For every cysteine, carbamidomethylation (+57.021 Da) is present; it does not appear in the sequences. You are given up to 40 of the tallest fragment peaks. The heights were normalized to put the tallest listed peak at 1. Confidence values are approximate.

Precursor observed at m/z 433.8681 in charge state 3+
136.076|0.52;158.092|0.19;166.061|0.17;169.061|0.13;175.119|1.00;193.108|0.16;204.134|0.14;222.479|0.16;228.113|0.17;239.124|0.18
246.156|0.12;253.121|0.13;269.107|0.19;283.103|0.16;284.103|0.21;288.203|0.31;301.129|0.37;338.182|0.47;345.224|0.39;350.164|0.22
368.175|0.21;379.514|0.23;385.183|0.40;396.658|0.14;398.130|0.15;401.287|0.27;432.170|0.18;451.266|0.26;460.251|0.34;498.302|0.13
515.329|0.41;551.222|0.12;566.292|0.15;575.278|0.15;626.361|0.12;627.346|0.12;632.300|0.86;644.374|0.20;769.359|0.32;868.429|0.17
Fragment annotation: 175.119 = y_1 | 632.300 = y_6 | 136.076 = imm Y | 385.183 = y_7^2+ | 345.224 = y_3 | 301.129 = b_2 | 460.251 = y_4 | 769.359 = y_7 | 379.514 = y_10^3+ | 368.175 = internal-HMV | 269.107 = internal-HM | 158.092 = y_1-NH3 | 432.170 = b_3 | 868.429 = y_8 | 575.278 = y_5 | 246.156 = y_2
Plausible peptides:
- YHMVHGDDVAR (high, 99%)
Formula: C55H82N18O17S | Calculated mass: 1298.5826 Da | Matched intensity: 55% | Bonds covered: 10 of 10 | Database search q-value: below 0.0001 | Precursor neutral mass: 1298.582 Da | Order not fixed by the main ion series: none

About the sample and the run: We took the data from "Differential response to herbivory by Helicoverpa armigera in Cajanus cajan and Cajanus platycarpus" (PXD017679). The sample originates from Cajanus cajan. For digestion, trypsin was used. MS/MS acquired on Q Exactive HF.